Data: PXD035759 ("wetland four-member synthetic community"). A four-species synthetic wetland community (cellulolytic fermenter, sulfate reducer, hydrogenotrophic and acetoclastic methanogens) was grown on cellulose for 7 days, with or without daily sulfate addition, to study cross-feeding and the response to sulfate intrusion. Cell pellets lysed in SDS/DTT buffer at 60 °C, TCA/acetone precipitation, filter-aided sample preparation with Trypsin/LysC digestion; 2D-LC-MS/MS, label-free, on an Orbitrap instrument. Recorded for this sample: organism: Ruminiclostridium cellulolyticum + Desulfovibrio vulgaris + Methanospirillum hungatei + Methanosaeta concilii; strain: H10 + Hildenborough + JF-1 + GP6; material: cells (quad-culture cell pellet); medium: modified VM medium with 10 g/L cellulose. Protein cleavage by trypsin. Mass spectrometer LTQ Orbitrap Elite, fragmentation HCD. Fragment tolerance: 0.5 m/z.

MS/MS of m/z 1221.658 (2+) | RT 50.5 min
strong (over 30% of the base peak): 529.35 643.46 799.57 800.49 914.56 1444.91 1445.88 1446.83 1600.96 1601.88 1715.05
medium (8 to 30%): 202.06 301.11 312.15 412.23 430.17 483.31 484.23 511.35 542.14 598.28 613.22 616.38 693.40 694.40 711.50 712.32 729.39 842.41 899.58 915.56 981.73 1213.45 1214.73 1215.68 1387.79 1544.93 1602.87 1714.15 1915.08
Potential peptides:
1. EVSNVSIIGVGSSGELDGVGLNIVK, firm, 99%
Modifications: none | Calculated monoisotopic mass: 2441.3013 Da | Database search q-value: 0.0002 | Species: Ruminiclostridium cellulolyticum | Order not shown by the fragments: E1-N4, S12-L16, G18-V19, G20-K25
Labelled peaks: 799.57 y8, 1444.91 y15, 1600.96 y17, 1601.88 y17 iso1, 914.56 y9, 1445.88 y15 iso1, 800.49 y8 iso1, 643.46 y6, 529.35 b5, 412.23 b4-18, 915.56 y9 iso1, 981.73 b10-17, 430.17 b4, 694.40 y14^2+, 511.35 b5-18, 1714.15 y18, 616.38 b6, 711.50 b7-18, 1387.79 y14, 598.28 b6-18, 729.39 b7, 899.58 b9, 842.41 b8